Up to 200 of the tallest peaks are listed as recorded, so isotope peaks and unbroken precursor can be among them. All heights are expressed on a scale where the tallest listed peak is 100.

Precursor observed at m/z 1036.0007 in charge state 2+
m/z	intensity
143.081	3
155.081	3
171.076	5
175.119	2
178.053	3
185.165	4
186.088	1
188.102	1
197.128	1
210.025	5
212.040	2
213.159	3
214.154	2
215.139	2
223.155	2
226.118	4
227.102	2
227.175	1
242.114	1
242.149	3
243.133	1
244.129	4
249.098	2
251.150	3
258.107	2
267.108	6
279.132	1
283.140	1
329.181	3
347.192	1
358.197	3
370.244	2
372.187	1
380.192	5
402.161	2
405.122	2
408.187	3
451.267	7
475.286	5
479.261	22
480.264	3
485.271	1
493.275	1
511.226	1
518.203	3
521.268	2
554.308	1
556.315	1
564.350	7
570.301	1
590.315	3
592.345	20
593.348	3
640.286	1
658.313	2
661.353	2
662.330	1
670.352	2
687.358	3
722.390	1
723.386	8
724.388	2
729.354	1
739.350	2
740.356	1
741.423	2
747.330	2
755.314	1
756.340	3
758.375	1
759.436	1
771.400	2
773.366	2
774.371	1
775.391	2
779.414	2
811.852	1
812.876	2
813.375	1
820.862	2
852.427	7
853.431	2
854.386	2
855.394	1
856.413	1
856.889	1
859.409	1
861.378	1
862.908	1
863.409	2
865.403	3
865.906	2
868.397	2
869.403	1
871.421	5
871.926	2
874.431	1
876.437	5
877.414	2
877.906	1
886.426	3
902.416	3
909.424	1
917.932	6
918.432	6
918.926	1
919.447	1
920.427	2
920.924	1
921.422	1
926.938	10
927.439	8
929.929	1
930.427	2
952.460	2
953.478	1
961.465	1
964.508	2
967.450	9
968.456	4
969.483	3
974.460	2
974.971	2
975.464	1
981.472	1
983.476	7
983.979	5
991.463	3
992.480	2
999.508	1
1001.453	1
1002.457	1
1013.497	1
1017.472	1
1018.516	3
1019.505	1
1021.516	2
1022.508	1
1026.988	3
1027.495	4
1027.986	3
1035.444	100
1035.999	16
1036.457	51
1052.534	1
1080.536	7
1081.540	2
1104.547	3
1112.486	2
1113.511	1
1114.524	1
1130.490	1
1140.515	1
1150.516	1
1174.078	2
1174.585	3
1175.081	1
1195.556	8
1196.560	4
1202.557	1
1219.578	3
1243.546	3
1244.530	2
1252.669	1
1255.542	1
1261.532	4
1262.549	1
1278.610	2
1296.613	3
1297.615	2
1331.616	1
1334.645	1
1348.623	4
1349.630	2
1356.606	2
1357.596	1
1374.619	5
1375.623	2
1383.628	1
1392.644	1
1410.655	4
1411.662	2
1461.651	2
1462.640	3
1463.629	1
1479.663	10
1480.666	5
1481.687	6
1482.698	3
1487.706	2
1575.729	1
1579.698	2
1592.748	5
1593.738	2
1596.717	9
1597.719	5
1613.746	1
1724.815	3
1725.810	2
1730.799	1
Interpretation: VIEHIMEDLDTNADKQLS 0.99
Mods: none
Theoretical neutral mass: 2069.9939 Da
Error: -3.4 ppm
Explained intensity: 49%
Bonds covered: 16 of 17
Protein: Protein S100-A9 (S100A9, P06702)
Measured neutral mass: 2069.987 Da
Annotated peaks:
m/z 185.165: a(2)
m/z 186.088: int(NA)
m/z 213.159: b(2)
m/z 214.154: int(QL-CO)
m/z 215.139: int(IE-CO)
m/z 223.155: int(HI-CO)
m/z 242.149: int(QL)
m/z 243.133: int(IE)
m/z 244.129: int(DK)
m/z 249.098: int(EH-H2O)
m/z 251.150: int(HI)
m/z 267.108: int(EH)
m/z 329.181: y(3)-H2O
m/z 347.192: y(3)
m/z 370.244: int(KQL)
m/z 372.187: int(DKQ)
m/z 380.192: int(IEH)
m/z 402.161: int(DTNA)
m/z 451.267: a(4)
m/z 475.286: y(4)
m/z 479.261: b(4)
m/z 480.264: b(4) iso1
m/z 485.271: int(DKQL)
m/z 493.275: int(IEHI)
m/z 564.350: a(5)
m/z 590.315: y(5)
m/z 592.345: b(5)
m/z 593.348: b(5) iso1
m/z 661.353: y(6)
m/z 723.386: b(6)
m/z 724.388: b(6) iso1
m/z 758.375: y(7)-NH3
m/z 775.391: y(7)
m/z 852.427: b(7)
m/z 853.431: b(7) iso1
m/z 856.889: y(15)-NH3^2+
m/z 859.409: y(8)-NH3
m/z 862.908: b(15)^2+
m/z 863.409: b(15)^2+ iso1
m/z 865.403: y(15)^2+
m/z 865.906: y(15)^2+ iso1
m/z 876.437: y(8)
m/z 917.932: b(16)-H2O^2+
m/z 918.432: b(16)-H2O^2+ iso1
m/z 918.926: b(16)-H2O^2+ iso2
m/z 926.938: b(16)^2+
m/z 927.439: b(16)^2+ iso1
m/z 929.929: y(16)^2+
m/z 930.427: y(16)^2+ iso1
m/z 967.450: b(8)
m/z 968.456: b(8) iso1
m/z 983.476: b(17)^2+
m/z 983.979: b(17)^2+ iso1
m/z 991.463: y(9)
m/z 1026.988: p-H2O^2+
m/z 1027.495: p-NH3^2+
m/z 1035.999: p^2+
m/z 1080.536: b(9)
m/z 1081.540: b(9) iso1
m/z 1104.547: y(10)
m/z 1195.556: b(10)
m/z 1196.560: b(10) iso1
m/z 1202.557: y(11)-NH3
m/z 1219.578: y(11)
m/z 1278.610: b(11)-H2O
m/z 1296.613: b(11)
m/z 1297.615: b(11) iso1
m/z 1348.623: y(12)
m/z 1349.630: y(12) iso1
m/z 1392.644: b(12)-H2O
m/z 1410.655: b(12)
m/z 1411.662: b(12) iso1
m/z 1461.651: y(13)-H2O
m/z 1462.640: y(13)-NH3
m/z 1479.663: y(13)
m/z 1480.666: y(13) iso1
m/z 1481.687: b(13)
m/z 1482.698: b(13) iso1
m/z 1575.729: y(14)-NH3
m/z 1579.698: b(14)-NH3
m/z 1592.748: y(14)
m/z 1593.738: y(14) iso1
m/z 1596.717: b(14)
m/z 1597.719: b(14) iso1
m/z 1724.815: b(15)
m/z 1725.810: b(15) iso1

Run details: Sample: Homo sapiens. Sample details: material: lung tissue; clinical group: adjacent non-malignant lung tissue; method: nanoLC-MS/MS, Q Exactive Plus, data-dependent, label-free. Peptides were fragmented with HCD.